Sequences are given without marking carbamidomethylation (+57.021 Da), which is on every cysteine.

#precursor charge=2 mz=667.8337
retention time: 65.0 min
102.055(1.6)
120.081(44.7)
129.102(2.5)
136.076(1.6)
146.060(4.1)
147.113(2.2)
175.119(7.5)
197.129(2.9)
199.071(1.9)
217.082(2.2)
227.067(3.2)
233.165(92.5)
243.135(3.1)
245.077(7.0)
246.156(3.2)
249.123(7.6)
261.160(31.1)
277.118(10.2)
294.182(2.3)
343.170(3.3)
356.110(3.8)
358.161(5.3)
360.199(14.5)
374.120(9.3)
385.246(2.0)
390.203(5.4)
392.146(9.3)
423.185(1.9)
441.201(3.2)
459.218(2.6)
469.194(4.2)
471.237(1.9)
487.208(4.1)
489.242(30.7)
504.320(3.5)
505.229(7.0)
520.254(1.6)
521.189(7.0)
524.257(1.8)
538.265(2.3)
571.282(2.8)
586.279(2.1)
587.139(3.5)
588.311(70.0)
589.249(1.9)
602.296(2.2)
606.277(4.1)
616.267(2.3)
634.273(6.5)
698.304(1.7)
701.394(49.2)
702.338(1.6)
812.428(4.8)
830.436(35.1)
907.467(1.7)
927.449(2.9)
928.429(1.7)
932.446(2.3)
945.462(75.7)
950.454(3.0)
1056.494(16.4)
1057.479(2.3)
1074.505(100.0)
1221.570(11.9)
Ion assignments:
1074.505,y9
233.165,a2
945.462,y8
588.311,y5
701.394,y6
120.081,imm F
830.436,y7
261.160,b2
489.242,y4
1056.494,y9-H2O
360.199,y3
1221.570,y10
277.118,int. FE
374.120,int. EDE
392.146,int. FED
249.123,int. FE-CO
175.119,y1
521.189,int. FEDE
505.229,b4
245.077,int. ED
634.273,b5
390.203,b3
358.161,int. DEI
812.428,y7-H2O
606.277,a5
356.110,int. EDE-H2O
343.170,y3-NH3
246.156,y2
227.067,int. ED-H2O
243.135,int. EI
927.449,y8-H2O
571.282,y5-NH3
616.267,b5-H2O
1057.479,y9-NH3
217.082,int. ED-CO
928.429,y8-NH3
102.055,imm E
Proposed sequence: LFEDEIVENAR (very high)
Elemental formula: C58H91N15O21
Monoisotopic mass: 1333.6514 Da
Explained intensity: 91%
Bond coverage: 10 of 10
Protein match: Uncharacterized protein (KIW84_015369, A0A9D5BQC6)
Position in protein: 274-284
Order not shown by the fragments: none

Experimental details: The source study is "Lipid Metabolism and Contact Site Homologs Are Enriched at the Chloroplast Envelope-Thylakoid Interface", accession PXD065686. The sample was prepared from Lathyrus oleraceus. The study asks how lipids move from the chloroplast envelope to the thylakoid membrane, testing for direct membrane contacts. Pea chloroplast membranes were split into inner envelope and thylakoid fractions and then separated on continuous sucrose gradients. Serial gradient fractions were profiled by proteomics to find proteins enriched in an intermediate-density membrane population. Sample details: material: chloroplast membrane fraction; extract: sucrose gradient membrane fraction, in-gel tryptic digest. Digestion of the proteins employed trypsin. The experiment used Orbitrap Eclipse as its mass spectrometer.